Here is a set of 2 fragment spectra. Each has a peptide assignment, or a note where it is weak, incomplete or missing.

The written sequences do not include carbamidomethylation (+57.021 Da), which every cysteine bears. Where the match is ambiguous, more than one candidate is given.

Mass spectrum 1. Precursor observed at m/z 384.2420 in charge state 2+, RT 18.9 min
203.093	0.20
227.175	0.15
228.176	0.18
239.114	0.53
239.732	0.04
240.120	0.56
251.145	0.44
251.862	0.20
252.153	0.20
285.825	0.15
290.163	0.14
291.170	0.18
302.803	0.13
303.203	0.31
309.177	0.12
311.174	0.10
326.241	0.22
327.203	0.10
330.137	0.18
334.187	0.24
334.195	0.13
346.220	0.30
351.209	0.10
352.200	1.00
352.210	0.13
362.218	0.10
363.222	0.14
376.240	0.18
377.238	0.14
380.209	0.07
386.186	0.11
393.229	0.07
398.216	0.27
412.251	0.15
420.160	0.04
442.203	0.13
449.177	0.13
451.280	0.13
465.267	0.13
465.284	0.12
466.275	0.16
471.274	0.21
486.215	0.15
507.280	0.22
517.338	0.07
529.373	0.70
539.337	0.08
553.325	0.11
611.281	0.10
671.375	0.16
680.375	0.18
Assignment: THLLVGK
Confidence: likely, 75%
Neutral mass: 766.469 Da
Fragment matches:
203.093	0.20 "n/a"
227.175	0.15 "n/a"
228.176	0.18 "n/a"
239.114	0.53 "b2"
239.732	0.04 "n/a"
240.120	0.56 "n/a"
251.145	0.44 "n/a"
251.862	0.20 "n/a"
252.153	0.20 "n/a"
285.825	0.15 "n/a"
290.163	0.14 "n/a"
291.170	0.18 "n/a"
302.803	0.13 "n/a"
303.203	0.31 "y3"
309.177	0.12 "n/a"
311.174	0.10 "n/a"
326.241	0.22 "n/a"
327.203	0.10 "n/a"
330.137	0.18 "n/a"
334.187	0.24 "b3-18"
334.195	0.13 "n/a"
346.220	0.30 "n/a"
351.209	0.10 "n/a"
352.200	1.00 "b3"
352.210	0.13 "n/a"
362.218	0.10 "n/a"
363.222	0.14 "n/a"
376.240	0.18 "n/a"
377.238	0.14 "n/a"
380.209	0.07 "n/a"
386.186	0.11 "n/a"
393.229	0.07 "n/a"
398.216	0.27 "n/a"
412.251	0.15 "n/a"
420.160	0.04 "n/a"
442.203	0.13 "n/a"
449.177	0.13 "n/a"
451.280	0.13 "n/a"
465.267	0.13 "n/a"
465.284	0.12 "b4"
466.275	0.16 "n/a"
471.274	0.21 "n/a"
486.215	0.15 "n/a"
507.280	0.22 "n/a"
517.338	0.07 "n/a"
529.373	0.70 "y5"
539.337	0.08 "n/a"
553.325	0.11 "n/a"
611.281	0.10 "n/a"
671.375	0.16 "n/a"
680.375	0.18 "n/a"

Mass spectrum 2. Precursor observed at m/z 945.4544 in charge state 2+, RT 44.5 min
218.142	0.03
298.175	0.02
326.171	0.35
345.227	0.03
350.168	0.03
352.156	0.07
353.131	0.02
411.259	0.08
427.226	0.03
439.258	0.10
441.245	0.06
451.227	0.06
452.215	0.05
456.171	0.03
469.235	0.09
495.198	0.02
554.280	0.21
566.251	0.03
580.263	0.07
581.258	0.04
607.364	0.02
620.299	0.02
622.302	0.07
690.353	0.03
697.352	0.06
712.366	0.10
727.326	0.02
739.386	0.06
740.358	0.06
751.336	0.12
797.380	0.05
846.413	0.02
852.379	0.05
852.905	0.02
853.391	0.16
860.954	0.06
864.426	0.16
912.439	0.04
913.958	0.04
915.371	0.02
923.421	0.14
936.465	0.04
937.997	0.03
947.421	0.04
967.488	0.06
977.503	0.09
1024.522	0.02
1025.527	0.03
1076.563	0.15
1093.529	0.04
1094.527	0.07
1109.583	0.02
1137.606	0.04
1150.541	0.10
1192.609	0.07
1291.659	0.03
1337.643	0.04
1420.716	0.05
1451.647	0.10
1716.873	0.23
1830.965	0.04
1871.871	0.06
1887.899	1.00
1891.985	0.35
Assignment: DPLIDWGGLANDYDAVR
Confidence: confident, 99%
Calculated monoisotopic mass: 1888.8955 Da
Protein: NAD-dependent formate dehydrogenase alpha subunit (CCNA_01301, A0A0H3C930)
Neutral mass: 1888.894 Da
Fragment matches:
218.142	0.03 "n/a"
298.175	0.02 "a3"
326.171	0.35 "b3"
345.227	0.03 "y3"
350.168	0.03 "n/a"
352.156	0.07 "n/a"
353.131	0.02 "n/a"
411.259	0.08 "a4"
427.226	0.03 "n/a"
439.258	0.10 "b4"
441.245	0.06 "n/a"
451.227	0.06 "n/a"
452.215	0.05 "n/a"
456.171	0.03 "n/a"
469.235	0.09 "n/a"
495.198	0.02 "n/a"
554.280	0.21 "b5"
566.251	0.03 "n/a"
580.263	0.07 "n/a"
581.258	0.04 "n/a"
607.364	0.02 "n/a"
620.299	0.02 "n/a"
622.302	0.07 "n/a"
690.353	0.03 "n/a"
697.352	0.06 "n/a"
712.366	0.10 "a6"
727.326	0.02 "n/a"
739.386	0.06 "n/a"
740.358	0.06 "b6"
751.336	0.12 "n/a"
797.380	0.05 "b7"
846.413	0.02 "n/a"
852.379	0.05 "y7"
852.905	0.02 "n/a"
853.391	0.16 "n/a"
860.954	0.06 "n/a"
864.426	0.16 "n/a"
912.439	0.04 "n/a"
913.958	0.04 "n/a"
915.371	0.02 "n/a"
923.421	0.14 "y8"
936.465	0.04 "precursor-18^2"
937.997	0.03 "n/a"
947.421	0.04 "n/a"
967.488	0.06 "b9"
977.503	0.09 "n/a"
1024.522	0.02 "n/a"
1025.527	0.03 "n/a"
1076.563	0.15 "n/a"
1093.529	0.04 "y10"
1094.527	0.07 "n/a"
1109.583	0.02 "n/a"
1137.606	0.04 "n/a"
1150.541	0.10 "y11"
1192.609	0.07 "n/a"
1291.659	0.03 "n/a"
1337.643	0.04 "n/a"
1420.716	0.05 "n/a"
1451.647	0.10 "y13"
1716.873	0.23 "n/a"
1830.965	0.04 "n/a"
1871.871	0.06 "n/a"
1887.899	1.00 "n/a"
1891.985	0.35 "n/a"
Likely co-fragmented peptide: GNPTVEVDVILEDGAFGR/2 at m/z 944.48, with b7 697.352, y7 751.336, y9 977.503, b10 1024.522, b11 1137.606, y16 1716.873

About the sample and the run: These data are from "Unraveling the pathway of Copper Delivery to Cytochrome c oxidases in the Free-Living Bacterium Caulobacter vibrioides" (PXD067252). Derived from Caulobacter vibrioides NA1000. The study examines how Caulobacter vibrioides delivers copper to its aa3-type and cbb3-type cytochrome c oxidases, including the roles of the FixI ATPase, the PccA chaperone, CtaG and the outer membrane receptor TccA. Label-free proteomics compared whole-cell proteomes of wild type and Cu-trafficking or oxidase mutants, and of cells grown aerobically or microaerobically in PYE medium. Proteins were cut into peptides with trypsin. These spectra were measured on timsTOF Pro.